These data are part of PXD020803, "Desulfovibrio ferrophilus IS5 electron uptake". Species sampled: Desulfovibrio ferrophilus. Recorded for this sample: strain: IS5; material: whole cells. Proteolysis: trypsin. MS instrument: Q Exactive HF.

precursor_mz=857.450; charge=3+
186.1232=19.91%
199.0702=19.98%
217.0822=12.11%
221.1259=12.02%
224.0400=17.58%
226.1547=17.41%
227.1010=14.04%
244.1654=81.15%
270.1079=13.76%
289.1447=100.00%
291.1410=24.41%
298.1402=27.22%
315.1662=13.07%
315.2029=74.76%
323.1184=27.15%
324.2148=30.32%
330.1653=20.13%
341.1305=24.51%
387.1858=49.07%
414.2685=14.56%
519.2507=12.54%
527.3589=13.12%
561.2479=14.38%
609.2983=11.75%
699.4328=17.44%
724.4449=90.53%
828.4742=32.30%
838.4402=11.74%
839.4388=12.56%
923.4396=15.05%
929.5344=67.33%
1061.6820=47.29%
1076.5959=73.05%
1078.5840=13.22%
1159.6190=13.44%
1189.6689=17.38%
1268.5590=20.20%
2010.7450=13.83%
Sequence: EGKPEPGDIESELLFTETALVAPK 99%
Modifications: none
Molecular formula: C115H184N26O40
Monoisotopic mass: 2569.3163 Da
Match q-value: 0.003
Neutral mass: 2569.328 Da
Termini: one end was not made by the enzyme
Order not shown by the fragments: E1-K3, P4-I9, E10-E12, T18-A19, P23-K24
Peak assignments: [(244.1654, "y2+"), (315.2029, "y3+"), (1076.5959, "y10+"), (929.5344, "y9+"), (828.4742, "y8+"), (298.1402, "b3-NH3+"), (1268.5590, "b12+"), (330.1653, "int(IES)"), (199.0702, "int(ES-H2O)"), (186.1232, "int(GK)"), (699.4328, "y7+"), (226.1547, "y2-H2O+"), (1189.6689, "y11+"), (923.4396, "b9+"), (414.2685, "y4+"), (561.2479, "b11-H2O++"), (227.1010, "int(PE)"), (270.1079, "int(PGD)"), (527.3589, "y5+"), (315.1662, "b3+"), (217.0822, "int(ES)")]